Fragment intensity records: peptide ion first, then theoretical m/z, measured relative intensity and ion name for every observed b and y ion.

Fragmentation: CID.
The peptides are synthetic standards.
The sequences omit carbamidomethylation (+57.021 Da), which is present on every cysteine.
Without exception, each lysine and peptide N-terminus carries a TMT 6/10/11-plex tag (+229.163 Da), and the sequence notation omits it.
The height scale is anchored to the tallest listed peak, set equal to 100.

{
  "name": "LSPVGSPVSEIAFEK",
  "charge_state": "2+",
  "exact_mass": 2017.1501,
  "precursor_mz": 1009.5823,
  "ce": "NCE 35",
  "msms": [[1248.704, 100, "y9"], [1588.878, 66, "y13"], [770.461, 50, "b6"], [430.286, 49, "b2"], [723.424, 49, "y4"], [1392.757, 49, "y11"], [652.387, 39, "y3"], [1052.583, 38, "y7"], [836.508, 35, "y5"], [1675.910, 34, "y14"], [1182.657, 28, "b10"], [376.276, 27, "y1"], [626.407, 27, "b4"], [343.254, 24, "b1"], [683.429, 24, "b5"], [966.582, 23, "b8"], [1295.741, 23, "b11"], [1366.778, 22, "b12"], [505.318, 21, "y2"], [1053.614, 21, "b9"], [1335.736, 20, "y10"], [1642.889, 20, "b14"], [965.551, 14, "y6"], [794.943, 12, "y13++"], [1513.846, 12, "b13"], [838.459, 8, "y14++"], [1491.826, 7, "y12"], [1151.651, 6, "y8"], [527.339, 3, "b3"], [624.855, 2, "y9++"], [867.514, 2, "b7"], [526.795, 1, "y7++"]]
}

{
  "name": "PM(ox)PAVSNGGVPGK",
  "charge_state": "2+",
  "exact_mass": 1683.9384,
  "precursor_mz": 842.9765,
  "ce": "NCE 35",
  "msms": [[530.350, 100, "y3"], [1155.603, 50, "b10"], [944.536, 22, "y8"], [1211.695, 22, "y11"], [376.276, 17, "y1"], [741.417, 11, "b5"], [743.461, 11, "y6"], [474.258, 6, "b2"], [1043.605, 6, "y9"]]
}

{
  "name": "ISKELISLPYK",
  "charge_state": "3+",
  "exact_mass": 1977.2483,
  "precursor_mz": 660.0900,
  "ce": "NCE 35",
  "msms": [[636.392, 100, "y3"], [615.397, 86, "b7++"], [571.881, 68, "b6++"], [515.339, 44, "b5++"], [376.276, 33, "y1"], [458.797, 27, "b4++"], [671.939, 26, "b8++"], [836.508, 21, "y5"], [596.363, 14, "y8++"], [749.476, 9, "y4"], [818.508, 9, "y10++"], [318.700, 8, "y3++"], [343.254, 7, "b1"], [539.339, 7, "y2"], [801.997, 7, "b10++"], [720.466, 6, "b9++"], [949.592, 6, "y6"], [531.842, 5, "y7++"], [475.300, 4, "y6++"], [1062.676, 4, "y7"], [375.242, 3, "y4++"], [1342.871, 3, "b8"], [394.276, 2, "b3++"], [430.286, 2, "b2"], [1229.787, 2, "b7"], [188.642, 1, "y1++"], [916.587, 1, "b4"], [1029.671, 1, "b5"], [1191.719, 1, "y8"]]
}

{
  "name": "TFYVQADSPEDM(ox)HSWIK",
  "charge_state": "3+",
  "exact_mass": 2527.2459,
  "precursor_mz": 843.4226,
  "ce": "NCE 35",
  "msms": [[1054.541, 100, "b7"], [737.864, 77, "y10++"], [762.471, 73, "y4"], [376.276, 65, "y1"], [675.439, 55, "y3"], [489.360, 40, "y2"], [1141.573, 40, "b8"], [927.414, 35, "b14++"], [694.348, 32, "y9++"], [1076.996, 32, "b16++"], [523.786, 22, "y6++"], [641.350, 22, "b3"], [740.418, 22, "b4"], [1482.695, 22, "b11"], [899.530, 20, "y5"], [868.477, 18, "b5"], [939.514, 15, "b6"], [450.269, 12, "y5++"], [581.300, 12, "y7++"], [883.898, 12, "b13++"], [795.377, 10, "y11++"], [944.459, 10, "y14++"], [1020.454, 10, "b15++"], [1099.525, 10, "y16++"], [331.218, 8, "b1"], [478.286, 8, "b2"], [830.896, 8, "y12++"], [1367.668, 8, "b10"], [1629.730, 8, "b12"], [645.821, 5, "y8++"], [1025.991, 5, "y15++"], [1046.565, 5, "y6"], [1161.592, 5, "y7"], [1387.688, 2, "y9"]]
}

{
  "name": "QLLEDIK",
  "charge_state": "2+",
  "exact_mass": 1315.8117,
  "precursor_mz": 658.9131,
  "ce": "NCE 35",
  "msms": [[828.466, 100, "b5"], [489.360, 95, "y2"], [959.597, 31, "y6"], [358.229, 26, "b1"], [846.513, 26, "y5"], [471.313, 22, "b2"], [733.429, 21, "y4"], [584.397, 20, "b3"], [604.387, 20, "y3"], [713.440, 18, "b4"], [376.276, 15, "y1"], [941.551, 12, "b6"]]
}